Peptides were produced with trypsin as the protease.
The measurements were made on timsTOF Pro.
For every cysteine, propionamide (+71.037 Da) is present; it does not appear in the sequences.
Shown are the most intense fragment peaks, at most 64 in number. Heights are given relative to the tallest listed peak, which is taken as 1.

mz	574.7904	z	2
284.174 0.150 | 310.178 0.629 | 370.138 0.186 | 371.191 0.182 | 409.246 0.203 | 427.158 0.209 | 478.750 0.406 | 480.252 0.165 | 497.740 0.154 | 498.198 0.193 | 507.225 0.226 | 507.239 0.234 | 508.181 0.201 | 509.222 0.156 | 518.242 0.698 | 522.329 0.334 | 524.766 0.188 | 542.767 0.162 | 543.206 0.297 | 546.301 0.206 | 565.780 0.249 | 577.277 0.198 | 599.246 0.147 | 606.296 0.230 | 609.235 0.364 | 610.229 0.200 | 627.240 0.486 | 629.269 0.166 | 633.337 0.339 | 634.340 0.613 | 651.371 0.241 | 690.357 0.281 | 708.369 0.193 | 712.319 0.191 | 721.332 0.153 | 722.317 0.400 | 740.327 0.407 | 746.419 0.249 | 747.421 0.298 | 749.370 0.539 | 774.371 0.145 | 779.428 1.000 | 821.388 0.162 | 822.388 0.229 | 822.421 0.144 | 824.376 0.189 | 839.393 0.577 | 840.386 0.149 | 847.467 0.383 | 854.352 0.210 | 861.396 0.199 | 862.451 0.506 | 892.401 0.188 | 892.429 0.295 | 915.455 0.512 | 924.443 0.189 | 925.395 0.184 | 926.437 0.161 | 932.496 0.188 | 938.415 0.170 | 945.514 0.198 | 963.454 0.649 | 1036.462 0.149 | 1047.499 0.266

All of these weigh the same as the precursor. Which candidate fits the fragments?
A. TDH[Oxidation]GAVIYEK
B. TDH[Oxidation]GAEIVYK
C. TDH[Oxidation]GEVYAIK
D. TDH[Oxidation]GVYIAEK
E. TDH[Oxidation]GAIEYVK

Answer: B

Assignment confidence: 90%
Explained peaks: 310.178 = y2, 370.138 = b3, 371.191 = int GAEI, 409.246 = y3, 427.158 = b4, 498.198 = b5, 522.329 = y4, 565.780 = p-H2O++, 599.246 = a6, 609.235 = b6-H2O, 627.240 = b6, 634.340 = y5-NH3, 651.371 = y5, 722.317 = b7-H2O, 740.327 = b7, 779.428 = y7, 821.388 = b8-H2O, 839.393 = b8, 915.455 = y8-NH3, 932.496 = y8, 1047.499 = y9